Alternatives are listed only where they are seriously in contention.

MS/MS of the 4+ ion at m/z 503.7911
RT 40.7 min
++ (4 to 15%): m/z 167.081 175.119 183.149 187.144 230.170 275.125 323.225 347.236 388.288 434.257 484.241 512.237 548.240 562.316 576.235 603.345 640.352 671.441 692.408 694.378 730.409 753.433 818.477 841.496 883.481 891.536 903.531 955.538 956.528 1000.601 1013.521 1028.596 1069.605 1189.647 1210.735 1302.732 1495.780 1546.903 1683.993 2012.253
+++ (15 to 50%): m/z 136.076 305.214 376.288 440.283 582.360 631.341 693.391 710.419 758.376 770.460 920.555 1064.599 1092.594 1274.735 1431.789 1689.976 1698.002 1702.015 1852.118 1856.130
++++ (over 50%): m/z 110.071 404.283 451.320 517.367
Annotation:
- immonium H, 110.071
- int HH, 275.125
- whole tag, 305.214
- a1, 376.288
- b1, 404.283
- y1, 451.320
- b2, 517.367
- int PGM(ox)HH, 576.235
- y2, 582.360
- b4, 671.441
- y3-H2O, 692.408
- y3-NH3, 693.391
- y3, 710.419
- b5, 818.477
- b6-CH4SO, 891.536
- y5-NH3, 903.531
- y5, 920.555
- b6, 955.538
- b7-CH4SO, 1028.596
- a7, 1064.599
- b7, 1092.594
- b8, 1189.647
- a9, 1274.735
- b9, 1302.732
- y10-CH4SO, 1431.789
- y10, 1495.780
ID: (tmtpro)-VLPGM(ox)HHPIQMK(tmtpro)
ID confidence: highly likely, 90%
Other possibilities: (tmtpro)-VLP(ox)GMHHPIQMK(tmtpro) - less likely, 5%
The site of the modification is ambiguous.
Modifications: a TMTpro tag on the N-terminus, oxidation on M5 and a TMTpro tag on K12 | Chemical formula: C78[13C]14H152N20[15N]4O21S2 | Calculated monoisotopic mass: 2011.1356 Da | Mass error: -0.2 ppm | Share of listed intensity explained: 56% | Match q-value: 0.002 | From protein: CUGBP Elav-like family member 1 (Celf1, Q4QQT3) | Measured neutral mass: 2011.135 Da | Order not shown by the fragments: P3-G4

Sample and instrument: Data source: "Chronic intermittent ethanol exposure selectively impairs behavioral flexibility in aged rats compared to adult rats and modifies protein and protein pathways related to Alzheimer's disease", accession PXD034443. The biological source of the sample is Rattus norvegicus. The proteins underwent trypsin digestion. The instrument was Q Exactive HF.